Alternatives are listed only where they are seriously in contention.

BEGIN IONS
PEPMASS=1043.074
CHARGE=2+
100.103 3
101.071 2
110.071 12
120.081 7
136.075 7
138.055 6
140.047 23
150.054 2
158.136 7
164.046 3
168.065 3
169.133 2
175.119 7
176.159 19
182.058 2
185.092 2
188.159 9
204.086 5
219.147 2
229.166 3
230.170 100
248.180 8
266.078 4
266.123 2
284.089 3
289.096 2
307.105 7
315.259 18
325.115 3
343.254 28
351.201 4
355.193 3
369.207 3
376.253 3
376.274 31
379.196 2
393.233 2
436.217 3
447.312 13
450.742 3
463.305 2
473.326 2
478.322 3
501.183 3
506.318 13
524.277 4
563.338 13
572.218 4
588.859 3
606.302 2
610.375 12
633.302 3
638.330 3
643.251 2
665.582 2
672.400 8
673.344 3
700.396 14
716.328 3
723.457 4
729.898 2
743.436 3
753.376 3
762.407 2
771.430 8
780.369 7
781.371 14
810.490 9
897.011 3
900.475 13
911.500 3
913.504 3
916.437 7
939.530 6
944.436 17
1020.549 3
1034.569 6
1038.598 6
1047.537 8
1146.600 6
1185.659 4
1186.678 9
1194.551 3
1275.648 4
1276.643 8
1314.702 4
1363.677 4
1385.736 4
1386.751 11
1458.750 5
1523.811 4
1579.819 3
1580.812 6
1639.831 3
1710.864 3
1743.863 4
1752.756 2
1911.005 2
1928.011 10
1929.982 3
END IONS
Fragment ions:
376.274 y1 +K(tmt)
447.312 y2 +A
610.375 y3 +Y
723.457 y4 +L
810.490 y5 +S
939.530 y6 +E
1038.598 y7 +V
1185.659 y8 +F
1314.702 y9 +E
1385.736 y10 +A
1579.819 y12 +GH
343.254 b1 +(tmt)-L
506.318 b2 +Y
563.338 b3 +G
700.396 b4 +H
771.430 b5 +A
900.475 b6 +E
1047.537 b7 +F
524.277 b7++
1146.600 b8 +V
1275.648 b9 +E
638.330 b9++
315.259 a1
478.322 a2
672.400 a4
743.436 a5
1034.569 p-NH3++
266.123 int. GHA
110.071 immonium H
120.081 immonium F
136.075 immonium Y
230.170 intact tag
Likeliest peptide: (tmt)-LYGHAEFVESLYAK(tmt) (0.99)
Calculated monoisotopic mass: 2084.1348 Da
Matched intensity: 54%
Source protein: Gamma-sarcoglycan (NEMVEDRAFT_v1g246044, A7SLK0)
Protein's organism: Nematostella vectensis

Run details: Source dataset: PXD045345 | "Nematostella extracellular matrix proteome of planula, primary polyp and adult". The sample under study is from Nematostella vectensis. The sample: material: decellularized mesoglea (extracellular matrix). Proteolysis was carried out with trypsin. The mass spectrometer used for acquisition was Q Exactive.